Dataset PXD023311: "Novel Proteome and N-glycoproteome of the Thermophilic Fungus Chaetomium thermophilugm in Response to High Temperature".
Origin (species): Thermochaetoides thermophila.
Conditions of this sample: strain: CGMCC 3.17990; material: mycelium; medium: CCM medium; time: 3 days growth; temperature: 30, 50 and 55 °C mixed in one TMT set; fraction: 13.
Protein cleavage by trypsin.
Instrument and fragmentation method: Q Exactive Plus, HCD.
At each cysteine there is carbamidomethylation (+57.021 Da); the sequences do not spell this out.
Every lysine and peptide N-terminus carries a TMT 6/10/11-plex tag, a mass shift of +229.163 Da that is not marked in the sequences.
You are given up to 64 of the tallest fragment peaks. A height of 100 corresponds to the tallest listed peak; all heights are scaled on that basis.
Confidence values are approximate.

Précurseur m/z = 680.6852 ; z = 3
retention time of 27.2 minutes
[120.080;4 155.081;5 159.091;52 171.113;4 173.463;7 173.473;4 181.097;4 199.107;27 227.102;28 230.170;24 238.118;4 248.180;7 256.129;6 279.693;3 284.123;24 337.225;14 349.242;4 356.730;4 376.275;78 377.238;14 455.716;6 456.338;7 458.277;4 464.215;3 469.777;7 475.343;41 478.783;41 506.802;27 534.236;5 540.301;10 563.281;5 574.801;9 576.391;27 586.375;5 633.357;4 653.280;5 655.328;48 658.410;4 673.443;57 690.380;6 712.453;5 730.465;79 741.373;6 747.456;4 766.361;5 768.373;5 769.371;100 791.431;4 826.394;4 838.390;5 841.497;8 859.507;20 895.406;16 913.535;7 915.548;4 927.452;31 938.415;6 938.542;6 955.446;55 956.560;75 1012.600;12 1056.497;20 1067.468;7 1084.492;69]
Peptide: FYDNWEPEGPTVK
Posterior probability: 0.99
Runners-up: nothing close
Modified residues: only the fixed ones; Precursor error: -3.3 ppm; Backbone bonds with an ion: 12 of 12; Protein: 4-aminobutyrate aminotransferase (CTHT_0025770, G0S677); Taxon: Chaetomium thermophilum; Order not fixed by the main ion series: none
Matched peaks: 120.080 (imm. F) | 155.081 (int(GP)) | 159.091 (imm. W) | 171.113 (int(PT-CO)) | 181.097 (int(PT-H2O)) | 199.107 (int(PT)) | 227.102 (int(EP)) | 230.170 (intact tag) | 238.118 (int(GPT-H2O)) | 256.129 (int(GPT)) | 279.693 (y3-H2O++) | 284.123 (int(PEG)) | 337.225 (y4++) | 349.242 (a1) | 356.730 (y5-H2O++) | 376.275 (y1) | 377.238 (b1) | 469.777 (y7-H2O++) | 475.343 (y2) | 478.783 (y7++) | 540.301 (b2) | 576.391 (y3) | 655.328 (b3) | 673.443 (y4) | 712.453 (y5-H2O) | 730.465 (y5) | 741.373 (a4) | 769.371 (b4) | 841.497 (y6-H2O) | 859.507 (y6) | 927.452 (a5) | 938.415 (b5-NH3) | 938.542 (y7-H2O) | 955.446 (b5) | 956.560 (y7) | 1056.497 (a6) | 1067.468 (b6-NH3) | 1084.492 (b6)